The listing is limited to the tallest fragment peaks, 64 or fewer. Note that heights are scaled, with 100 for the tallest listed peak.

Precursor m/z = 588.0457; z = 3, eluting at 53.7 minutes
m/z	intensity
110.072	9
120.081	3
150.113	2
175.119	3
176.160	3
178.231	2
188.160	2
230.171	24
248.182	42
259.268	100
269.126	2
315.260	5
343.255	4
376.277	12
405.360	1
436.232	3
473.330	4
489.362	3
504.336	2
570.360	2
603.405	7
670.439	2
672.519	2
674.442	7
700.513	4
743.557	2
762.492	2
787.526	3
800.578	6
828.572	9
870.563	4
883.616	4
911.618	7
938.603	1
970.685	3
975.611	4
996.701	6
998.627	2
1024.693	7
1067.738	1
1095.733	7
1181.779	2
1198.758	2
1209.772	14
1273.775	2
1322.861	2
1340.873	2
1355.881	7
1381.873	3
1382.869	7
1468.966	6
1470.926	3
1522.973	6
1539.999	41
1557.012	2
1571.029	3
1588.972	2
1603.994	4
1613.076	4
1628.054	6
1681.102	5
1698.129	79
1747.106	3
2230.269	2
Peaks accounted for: [(230.171, "whole tag"), (315.260, "a1"), (343.255, "b1"), (376.277, "y1"), (489.362, "y2"), (603.405, "y3"), (672.519, "a2"), (674.442, "y4"), (700.513, "b2"), (787.526, "y5"), (800.578, "a3"), (828.572, "b3"), (870.563, "y6-CH4SO"), (975.611, "b4"), (998.627, "y7-CH4SO"), (1024.693, "b5-CH4SO"), (1095.733, "b6-CH4SO"), (1209.772, "b7-CH4SO"), (1273.775, "b7"), (1322.861, "b8-CH4SO"), (1355.881, "y8-CH4SO")]
What it could be: {"[TMT6plex]-IK[TMT6plex]QM[Oxidation]LANIK[TMT6plex]": "90%"}
Chemical formula: C71[13C]12H147N16[15N]3O19S
Calculated monoisotopic mass: 1761.1155 Da
Error: -0.1 ppm
Explained intensity: 26%
Bond coverage: 8 of 8
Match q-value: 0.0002
From protein: Large ribosomal subunit protein bL35 (rpmI, P55874)
Protein's organism: Bacillus subtilis
Measured neutral mass: 1761.115 Da

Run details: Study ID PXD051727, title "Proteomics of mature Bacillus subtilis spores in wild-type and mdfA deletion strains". Source species: Bacillus subtilis PY79. Sample conditions: strain: PY79; material: mature spores; extract: high pH reversed-phase peptide fraction; fraction: 8. Digested with trypsin. Measured on Orbitrap Fusion.